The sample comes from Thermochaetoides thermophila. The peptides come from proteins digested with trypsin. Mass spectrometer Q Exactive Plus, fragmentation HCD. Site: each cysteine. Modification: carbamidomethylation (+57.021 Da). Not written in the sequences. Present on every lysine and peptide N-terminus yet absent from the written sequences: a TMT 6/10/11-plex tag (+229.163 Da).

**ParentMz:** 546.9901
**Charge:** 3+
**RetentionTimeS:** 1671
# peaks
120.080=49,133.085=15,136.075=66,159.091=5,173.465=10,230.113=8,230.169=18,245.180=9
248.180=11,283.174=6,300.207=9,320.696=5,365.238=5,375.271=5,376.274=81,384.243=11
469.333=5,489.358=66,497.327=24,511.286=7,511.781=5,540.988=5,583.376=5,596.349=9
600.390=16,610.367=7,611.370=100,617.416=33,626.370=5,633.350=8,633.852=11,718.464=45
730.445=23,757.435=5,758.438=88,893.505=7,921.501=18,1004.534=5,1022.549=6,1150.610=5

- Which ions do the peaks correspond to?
  376.274 y1, 489.358 y2, 245.180 y2^2+, 617.416 y3, 718.464 y4, 384.243 b2, 497.327 b3, 611.370 b4, 758.438 b5, 921.501 b6, 1022.549 b7, 1150.610 b8, 600.390 y3-NH3, 1004.534 b7-H2O, 469.333 a3, 583.376 a4, 730.445 a5, 893.505 a6, 540.988 p-H2O^3+, 230.113 internal TQ, 120.080 immonium F, 136.075 immonium Y, 230.169 cleaved tag

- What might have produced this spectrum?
  1. PGINFYTQLK, 0.99

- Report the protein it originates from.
  methylmalonate-semialdehyde dehydrogenase (CoA acylating) (CTHT_0053600, G0SBH5, Chaetomium thermophilum), residues 556 to 565.

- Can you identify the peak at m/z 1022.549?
  m/z 1022.549 represents b7, namely the first 7 residues (PGINFYT), charge 1+.